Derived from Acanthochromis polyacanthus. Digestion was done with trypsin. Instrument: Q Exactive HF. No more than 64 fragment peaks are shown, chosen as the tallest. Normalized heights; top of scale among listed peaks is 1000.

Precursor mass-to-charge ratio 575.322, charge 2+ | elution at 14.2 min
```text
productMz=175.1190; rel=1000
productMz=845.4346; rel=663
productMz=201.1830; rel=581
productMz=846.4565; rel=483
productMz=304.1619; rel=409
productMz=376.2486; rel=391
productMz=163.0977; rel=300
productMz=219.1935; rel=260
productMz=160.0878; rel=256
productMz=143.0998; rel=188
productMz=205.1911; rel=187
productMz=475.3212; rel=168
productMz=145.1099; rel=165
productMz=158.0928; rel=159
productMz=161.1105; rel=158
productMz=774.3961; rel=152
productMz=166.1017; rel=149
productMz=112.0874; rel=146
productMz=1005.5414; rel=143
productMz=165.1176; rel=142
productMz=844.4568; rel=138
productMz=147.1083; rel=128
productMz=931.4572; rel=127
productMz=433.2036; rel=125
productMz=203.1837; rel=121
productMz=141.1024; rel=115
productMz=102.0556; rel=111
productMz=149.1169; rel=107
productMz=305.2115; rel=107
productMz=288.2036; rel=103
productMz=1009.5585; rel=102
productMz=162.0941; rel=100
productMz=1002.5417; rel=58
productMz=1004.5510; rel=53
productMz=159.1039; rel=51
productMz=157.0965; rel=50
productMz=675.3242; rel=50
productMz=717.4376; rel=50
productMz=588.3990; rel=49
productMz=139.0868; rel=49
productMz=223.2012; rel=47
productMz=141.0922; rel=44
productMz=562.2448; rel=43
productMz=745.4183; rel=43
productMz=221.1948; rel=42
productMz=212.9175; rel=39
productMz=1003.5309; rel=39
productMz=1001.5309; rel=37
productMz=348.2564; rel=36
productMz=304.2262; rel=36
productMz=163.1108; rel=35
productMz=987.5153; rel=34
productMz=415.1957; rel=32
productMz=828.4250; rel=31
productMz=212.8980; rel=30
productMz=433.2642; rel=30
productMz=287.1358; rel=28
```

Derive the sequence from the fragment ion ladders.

The neutral mass is 1148.629 Da for the 2+ precursor at m/z 575.322.

y series from the C-terminal end, starting value H2O + H+ (19.018):
y1 175.1190: +156.1012 = R
y2 304.1619: +129.0429 = E
y3 433.2036: +129.0417 = E
y4 562.2448: +129.0412 = E
y5 675.3242: +113.0794 = L/I
y6 774.3961: +99.0719 = V
Between the last y ion and the whole peptide (MH+): 375.24 = A with the terminal +304.21

The b ions, taken from the N-terminus, build up from a proton (1.007):
b1 376.2486: +375.2413 = A with the terminal +304.21
b2 475.3212: +99.0726 = V
b3 588.3990: +113.0778 = L/I
b4 717.4376: +129.0386 = E
Going from the last b ion to the whole peptide (MH+ minus water): 414.19 = a gap of unknown composition

The matching peptide is (+304.21)-AVLEEER; 1148.634 Da is its calculated mass. These steps cannot tell L from I.

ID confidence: almost certain
Fragment ions: 102.0556 (immonium E); 112.0874 (immonium R-NH3); 158.0928 (y1-NH3+); 175.1190 (y1+); 287.1358 (y2-NH3+); 304.1619 (y2+); 305.2115 (whole tag); 348.2564 (a1+); 376.2486 (b1+); 415.1957 (y3-H2O+); 433.2036 (y3+); 475.3212 (b2+); 562.2448 (y4+); 588.3990 (b3+); 675.3242 (y5+); 717.4376 (b4+); 774.3961 (y6+)